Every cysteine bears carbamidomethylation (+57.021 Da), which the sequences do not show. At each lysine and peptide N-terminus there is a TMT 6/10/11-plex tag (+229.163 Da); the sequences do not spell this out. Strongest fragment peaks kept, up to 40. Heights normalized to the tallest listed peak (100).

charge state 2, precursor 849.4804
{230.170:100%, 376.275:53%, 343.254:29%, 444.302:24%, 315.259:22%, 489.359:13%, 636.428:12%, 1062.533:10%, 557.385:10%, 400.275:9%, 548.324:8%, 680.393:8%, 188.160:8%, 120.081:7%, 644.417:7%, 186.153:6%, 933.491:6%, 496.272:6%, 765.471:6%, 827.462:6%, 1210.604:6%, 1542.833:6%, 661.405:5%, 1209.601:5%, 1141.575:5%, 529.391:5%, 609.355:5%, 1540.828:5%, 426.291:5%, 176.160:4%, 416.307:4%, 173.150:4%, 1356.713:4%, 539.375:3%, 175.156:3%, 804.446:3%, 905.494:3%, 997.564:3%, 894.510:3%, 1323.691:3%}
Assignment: LTLSCEEFIK
ID confidence: confident, 99%
PTMs: only the fixed ones; Theoretical neutral mass: 1696.9475 Da; Matched intensity: 78%; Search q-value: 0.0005; Protein's organism: Mus musculus; Observed mass: 1696.946 Da; Order not shown by the fragments: none
Matched peaks:
  120.081 imm(F)
  230.170 tag ion
  315.259 a1
  343.254 b1
  376.275 y1
  416.307 a2
  426.291 b2-H2O
  444.302 b2
  489.359 y2
  529.391 a3
  539.375 b3-H2O
  557.385 b3
  636.428 y3
  644.417 b4
  765.471 y4
  804.446 b5
  894.510 y5
  905.494 a6
  933.491 b6
  1062.533 b7
  1141.575 y7
  1209.601 b8
  1210.604 b8 iso1

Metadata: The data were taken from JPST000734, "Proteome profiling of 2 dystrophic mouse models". The sample was prepared from Mus musculus. Conditions of this sample: strain: C57BL/6 background; material: tibialis anterior muscle; health: mixed: healthy and Duchenne muscular dystrophy models; multiplexed genotypes: wild type, mdx, mdx52 (3 mice each); fraction: IEF fraction 57. For digestion, trypsin was used. For these measurements the instrument was Q Exactive and fragmentation was done by HCD.